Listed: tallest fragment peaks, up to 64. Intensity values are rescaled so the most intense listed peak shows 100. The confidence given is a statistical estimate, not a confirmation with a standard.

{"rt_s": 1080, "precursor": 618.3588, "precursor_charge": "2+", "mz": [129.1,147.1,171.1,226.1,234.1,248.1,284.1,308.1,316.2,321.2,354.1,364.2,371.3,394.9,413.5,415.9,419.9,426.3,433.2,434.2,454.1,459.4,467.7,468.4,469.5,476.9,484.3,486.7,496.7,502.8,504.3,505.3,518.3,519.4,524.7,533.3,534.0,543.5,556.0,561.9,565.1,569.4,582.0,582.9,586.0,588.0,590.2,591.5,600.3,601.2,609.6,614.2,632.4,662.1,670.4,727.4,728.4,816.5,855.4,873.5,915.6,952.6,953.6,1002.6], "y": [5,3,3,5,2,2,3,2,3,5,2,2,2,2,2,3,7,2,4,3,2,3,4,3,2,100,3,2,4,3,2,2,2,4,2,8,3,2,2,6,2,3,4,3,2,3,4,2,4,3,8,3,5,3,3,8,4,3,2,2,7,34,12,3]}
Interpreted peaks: 147.1 [y1 +K] | 234.1 [y2 +S] | 321.2 [y3 +S] | 519.4 [y5 +VV] | 727.4 [y7 +HA] | 855.4 [y8 +Q] | 952.6 [y9 +P] | 476.9 [y9++] | 171.1 [b2 +IG] | 284.1 [b3 +I] | 816.5 [b8] | 915.6 [b9 +V] | 1002.6 [b10 +S] | 129.1 [y1-H2O] | 728.4 [y7 M+1] | 953.6 [y9 M+1]
Assignment: IGIPQHAVVSSK
How sure: secure
Mods: none
Chemical formula: C55H94N16O16
Bond coverage: 9 of 11
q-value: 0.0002
Source protein: cellulase (Ccel_1207, B8I0I9)
Location: 283-294
Taxon: Ruminiclostridium cellulolyticum

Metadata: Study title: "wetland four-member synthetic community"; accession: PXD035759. The proteins had been digested by trypsin. Instrument = LTQ Orbitrap Elite; fragmentation = HCD. Fragments were measured at unit resolution, so match them within 0.5 m/z.